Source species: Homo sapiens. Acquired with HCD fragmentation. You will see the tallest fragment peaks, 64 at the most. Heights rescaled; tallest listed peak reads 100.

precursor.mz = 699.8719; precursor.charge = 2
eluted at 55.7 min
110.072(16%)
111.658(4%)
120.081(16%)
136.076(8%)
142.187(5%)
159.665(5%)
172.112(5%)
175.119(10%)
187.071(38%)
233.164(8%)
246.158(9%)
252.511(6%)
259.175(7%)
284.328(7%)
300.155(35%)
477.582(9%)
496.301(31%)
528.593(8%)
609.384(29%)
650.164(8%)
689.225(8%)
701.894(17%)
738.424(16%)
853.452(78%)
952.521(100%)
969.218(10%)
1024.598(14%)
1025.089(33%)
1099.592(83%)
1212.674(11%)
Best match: GEIFVDELHLAR
Assignment confidence: very strong
PTMs: none
Chemical formula: C63H99N17O19
Calculated monoisotopic mass: 1397.7303 Da
Mass error: -0.8 ppm
Intensity explained: 75%
Cleavages seen: 9 of 11
Protein: Netrin-G1 (NTNG1, Q9Y2I2)
Neutral mass: 1397.729 Da
Residues the ladder does not order: G1-E2, H9-L10
Annotated peaks:
- 175.119: y1
- 246.158: y2
- 496.301: y4
- 609.384: y5
- 738.424: y6
- 853.452: y7
- 952.521: y8
- 1099.592: y9
- 1212.674: y10
- 187.071: b2
- 300.155: b3
- 110.072: immonium H
- 120.081: immonium F